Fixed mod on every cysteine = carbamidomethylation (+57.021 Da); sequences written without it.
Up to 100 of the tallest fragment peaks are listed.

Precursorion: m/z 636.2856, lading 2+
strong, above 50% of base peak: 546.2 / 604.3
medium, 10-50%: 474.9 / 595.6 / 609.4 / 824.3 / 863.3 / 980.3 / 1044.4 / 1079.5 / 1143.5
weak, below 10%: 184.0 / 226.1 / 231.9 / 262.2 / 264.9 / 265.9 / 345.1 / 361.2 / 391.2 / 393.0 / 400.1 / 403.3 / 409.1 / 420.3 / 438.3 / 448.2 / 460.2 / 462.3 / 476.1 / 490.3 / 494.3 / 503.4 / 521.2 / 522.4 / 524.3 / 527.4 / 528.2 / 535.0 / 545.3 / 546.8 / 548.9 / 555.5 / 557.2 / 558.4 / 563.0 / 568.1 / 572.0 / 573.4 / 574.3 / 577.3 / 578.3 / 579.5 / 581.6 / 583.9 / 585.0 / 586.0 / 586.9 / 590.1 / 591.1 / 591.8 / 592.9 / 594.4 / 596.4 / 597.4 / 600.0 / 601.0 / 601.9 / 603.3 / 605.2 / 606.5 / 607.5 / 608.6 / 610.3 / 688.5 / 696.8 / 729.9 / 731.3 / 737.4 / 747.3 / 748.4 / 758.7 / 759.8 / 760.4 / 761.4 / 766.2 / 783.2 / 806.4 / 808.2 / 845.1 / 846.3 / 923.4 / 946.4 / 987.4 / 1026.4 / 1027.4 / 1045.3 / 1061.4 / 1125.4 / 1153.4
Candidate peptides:
1) KVGYWNDM(ox)DK (99%)
Mass error: -6.7 ppm
Share of listed intensity explained: 21%
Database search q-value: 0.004
Residues the ladder does not order: W5-N6, M8-K10
What each peak is: y3-18 391.2, y3 409.1, b4 448.2, y4 524.3, b6-17 731.3, y6 824.3, b7-17 846.3, b7 863.3, y7 987.4, y8-18 1026.4, y8 1044.4, y8 iso1 1045.3, y9 1143.5

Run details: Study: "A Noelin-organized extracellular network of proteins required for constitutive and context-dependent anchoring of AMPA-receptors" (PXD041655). Species listed for the study: Mus musculus and Rattus norvegicus. Experimental condition: method: Orbitrap Elite, nanoLC-MS/MS, CID top-10, positive; genotype: wild type; treatment: affinity purification with anti-His-tag antibody. Digest: trypsin. Precursor fragmentation: CID. Low-resolution MS/MS; allow 0.5 m/z on fragment masses.